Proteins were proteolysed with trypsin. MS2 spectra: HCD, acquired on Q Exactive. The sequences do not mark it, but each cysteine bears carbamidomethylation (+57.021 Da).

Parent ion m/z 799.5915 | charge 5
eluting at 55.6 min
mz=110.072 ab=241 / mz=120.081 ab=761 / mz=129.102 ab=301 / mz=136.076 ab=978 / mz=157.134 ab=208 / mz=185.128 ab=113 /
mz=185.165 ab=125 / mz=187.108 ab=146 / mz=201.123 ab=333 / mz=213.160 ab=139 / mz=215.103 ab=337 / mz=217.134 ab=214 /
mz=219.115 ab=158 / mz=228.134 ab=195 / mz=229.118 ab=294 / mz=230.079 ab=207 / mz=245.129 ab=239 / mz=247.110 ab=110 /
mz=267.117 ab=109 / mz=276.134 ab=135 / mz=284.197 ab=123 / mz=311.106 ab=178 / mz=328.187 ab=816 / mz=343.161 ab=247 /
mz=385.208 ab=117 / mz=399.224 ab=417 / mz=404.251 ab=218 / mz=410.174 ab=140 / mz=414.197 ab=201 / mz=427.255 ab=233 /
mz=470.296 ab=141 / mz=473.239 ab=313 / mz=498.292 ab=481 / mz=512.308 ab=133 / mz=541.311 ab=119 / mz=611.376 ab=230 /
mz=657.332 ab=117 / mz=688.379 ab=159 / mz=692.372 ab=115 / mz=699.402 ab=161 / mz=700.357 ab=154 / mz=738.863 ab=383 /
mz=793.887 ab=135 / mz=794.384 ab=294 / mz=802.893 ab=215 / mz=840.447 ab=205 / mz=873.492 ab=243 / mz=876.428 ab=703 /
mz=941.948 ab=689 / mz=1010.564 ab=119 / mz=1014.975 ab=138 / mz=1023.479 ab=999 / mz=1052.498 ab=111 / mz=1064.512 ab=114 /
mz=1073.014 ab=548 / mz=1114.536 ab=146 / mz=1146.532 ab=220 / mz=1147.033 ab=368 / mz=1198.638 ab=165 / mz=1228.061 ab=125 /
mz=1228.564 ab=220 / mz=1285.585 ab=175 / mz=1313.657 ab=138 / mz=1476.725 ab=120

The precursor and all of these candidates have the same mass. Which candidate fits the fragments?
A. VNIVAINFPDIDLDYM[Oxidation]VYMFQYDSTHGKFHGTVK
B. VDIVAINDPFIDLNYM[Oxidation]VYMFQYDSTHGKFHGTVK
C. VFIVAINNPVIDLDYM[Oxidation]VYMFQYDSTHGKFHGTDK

B
b and y ions matched in the spectrum: 18 for A, 22 for B and 0 for C.

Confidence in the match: confident
Fragment matches: y4 404.251 | y5 541.311 | y6 688.379 | y8 873.492 | y11 1198.638 | y12 1313.657 | y12++ 657.332 | y13 1476.725 | y13++ 738.863 | y14++ 802.893 | y15++ 876.428 | y16++ 941.948 | y17++ 1023.479 | y18++ 1073.014 | y19++ 1146.532 | y20++ 1228.061 | b2 215.103 | b3 328.187 | b4 427.255 | b5 498.292 | b6 611.376 | b8 840.447 | y1-H2O 129.102 | y14-H2O++ 793.887 | y14-NH3++ 794.384 | y17-NH3++ 1014.975 | y19-CH4SO++ 1114.536 | a2 187.108 | a5 470.296 | internal AI-CO 157.134 | internal AI 185.128 | internal IV-CO 185.165 | internal TV 201.123 | internal IV 213.160 | internal PF-CO 217.134 | internal M[Oxidation]V-CO 219.115 | internal IN 228.134 | internal DI 229.118 | internal ND 230.079 | internal PF 245.129 | internal M[Oxidation]V 247.110 | internal FQ 276.134 | internal IVA 284.197 | internal YM[Oxidation] 311.106 | internal IND 343.161 | internal DIVA 399.224 | internal YM[Oxidation]V 410.174 | internal AIND 414.197 | internal DPFI 473.239 | H immonium 110.072 | F immonium 120.081 | Y immonium 136.076 | y19++ isotope 1147.033 | y20++ isotope 1228.564